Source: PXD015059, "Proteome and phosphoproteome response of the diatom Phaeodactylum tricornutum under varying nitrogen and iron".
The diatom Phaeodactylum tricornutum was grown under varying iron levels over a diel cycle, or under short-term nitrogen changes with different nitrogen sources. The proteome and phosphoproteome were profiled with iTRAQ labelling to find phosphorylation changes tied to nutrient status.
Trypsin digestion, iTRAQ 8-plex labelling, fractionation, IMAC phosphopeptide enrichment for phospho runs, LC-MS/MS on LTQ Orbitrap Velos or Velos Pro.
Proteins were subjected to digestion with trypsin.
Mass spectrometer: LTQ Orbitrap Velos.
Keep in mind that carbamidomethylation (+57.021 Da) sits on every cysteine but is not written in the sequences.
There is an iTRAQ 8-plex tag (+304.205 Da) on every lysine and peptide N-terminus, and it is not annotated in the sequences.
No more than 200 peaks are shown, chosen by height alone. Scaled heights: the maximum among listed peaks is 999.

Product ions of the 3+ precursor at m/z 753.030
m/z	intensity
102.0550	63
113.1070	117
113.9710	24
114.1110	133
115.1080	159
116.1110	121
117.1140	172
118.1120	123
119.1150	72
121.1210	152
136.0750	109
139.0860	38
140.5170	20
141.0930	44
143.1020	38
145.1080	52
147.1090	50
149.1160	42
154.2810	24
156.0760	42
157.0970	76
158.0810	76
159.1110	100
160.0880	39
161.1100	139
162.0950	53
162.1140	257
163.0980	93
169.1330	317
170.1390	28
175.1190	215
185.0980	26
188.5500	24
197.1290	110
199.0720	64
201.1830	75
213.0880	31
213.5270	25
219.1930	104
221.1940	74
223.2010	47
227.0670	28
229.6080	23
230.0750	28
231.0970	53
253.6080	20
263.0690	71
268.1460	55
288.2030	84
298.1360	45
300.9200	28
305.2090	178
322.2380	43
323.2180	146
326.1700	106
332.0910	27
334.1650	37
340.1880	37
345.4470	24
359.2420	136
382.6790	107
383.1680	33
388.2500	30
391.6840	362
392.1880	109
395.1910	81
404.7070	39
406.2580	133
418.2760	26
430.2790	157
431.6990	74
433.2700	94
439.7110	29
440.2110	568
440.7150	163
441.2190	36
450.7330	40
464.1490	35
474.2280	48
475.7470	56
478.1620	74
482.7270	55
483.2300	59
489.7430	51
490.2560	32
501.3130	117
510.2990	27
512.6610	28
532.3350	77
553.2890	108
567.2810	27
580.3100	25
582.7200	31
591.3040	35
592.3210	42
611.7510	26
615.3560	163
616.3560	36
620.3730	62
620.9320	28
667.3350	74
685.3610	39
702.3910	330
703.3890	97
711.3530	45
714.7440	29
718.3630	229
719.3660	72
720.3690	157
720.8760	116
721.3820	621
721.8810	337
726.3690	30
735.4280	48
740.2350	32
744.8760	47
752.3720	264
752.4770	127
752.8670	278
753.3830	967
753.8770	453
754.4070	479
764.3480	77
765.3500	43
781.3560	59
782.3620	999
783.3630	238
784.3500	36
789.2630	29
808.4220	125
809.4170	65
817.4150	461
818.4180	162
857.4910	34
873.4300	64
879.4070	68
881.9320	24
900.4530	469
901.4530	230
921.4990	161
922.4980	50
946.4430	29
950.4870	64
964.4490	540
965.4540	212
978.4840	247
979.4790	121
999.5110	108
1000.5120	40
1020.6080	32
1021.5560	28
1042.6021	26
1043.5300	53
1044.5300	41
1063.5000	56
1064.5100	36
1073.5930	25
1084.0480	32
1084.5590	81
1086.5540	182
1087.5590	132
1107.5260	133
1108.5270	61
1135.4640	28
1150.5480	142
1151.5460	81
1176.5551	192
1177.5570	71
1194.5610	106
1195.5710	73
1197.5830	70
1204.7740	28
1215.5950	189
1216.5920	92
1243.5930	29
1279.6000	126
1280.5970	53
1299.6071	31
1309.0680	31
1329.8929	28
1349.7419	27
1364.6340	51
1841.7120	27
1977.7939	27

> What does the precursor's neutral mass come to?
2256.068 Da, from (m/z − 1.00728) × 3.

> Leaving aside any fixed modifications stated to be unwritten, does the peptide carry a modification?
Yes, as follows: oxidation on M2 and oxidation on M10.

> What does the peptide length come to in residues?
18 residues in total.

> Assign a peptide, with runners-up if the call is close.
TM[Oxidation]NDPVESVM[Oxidation]DSNAAALR [99%]

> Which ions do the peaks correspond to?
immonium E	102.0550
reporter	113.1070
reporter	114.1110
reporter	115.1080
reporter	116.1110
reporter	117.1140
reporter	118.1120
reporter	119.1150
reporter	121.1210
y1+	175.1190
y2+	288.2030
whole tag	305.2090
internal PVE	326.1700
y3+	359.2420
b1+	406.2580
y4+	430.2790
y9++	482.7270
y9++ isotope	483.2300
y5+	501.3130
b2+	553.2890
y6+	615.3560
y6+ isotope	616.3560
b3+	667.3350
y7-NH3+	685.3610
y7+	702.3910
y7+ isotope	703.3890
b4-CH4SO+	718.3630
b4-CH4SO+ isotope	719.3660
b4-H2O+	764.3480
b4-H2O+ isotope	765.3500
b4+	782.3620
b4+ isotope	783.3630
y8+	817.4150
y8+ isotope	818.4180
b5+	879.4070
y9-CH4SO+	900.4530
y9-CH4SO+ isotope	901.4530
y9-H2O+	946.4430
a6+	950.4870
y9+	964.4490
y9+ isotope	965.4540
b6+	978.4840
b6+ isotope	979.4790
b7-CH4SO+	1043.5300
b7-CH4SO+ isotope	1044.5300
y10+	1063.5000
y10+ isotope	1064.5100
y11-CH4SO+	1086.5540
y11-CH4SO+ isotope	1087.5590
b7+	1107.5260
b7+ isotope	1108.5270
y11+	1150.5480
y11+ isotope	1151.5460
b8-H2O+	1176.5551
b8-H2O+ isotope	1177.5570
b8+	1194.5610
b8+ isotope	1195.5710
y12-CH4SO+	1215.5950
y12-CH4SO+ isotope	1216.5920
y12+	1279.6000
y12+ isotope	1280.5970

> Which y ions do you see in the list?
y1, y2, y3, y4, y5, y6, y7, y8, y9, y10, y11 and y12.

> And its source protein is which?
Uncharacterized protein (PTTT1_LOCUS10866, A0A8J9X0C9), residues 157 to 174.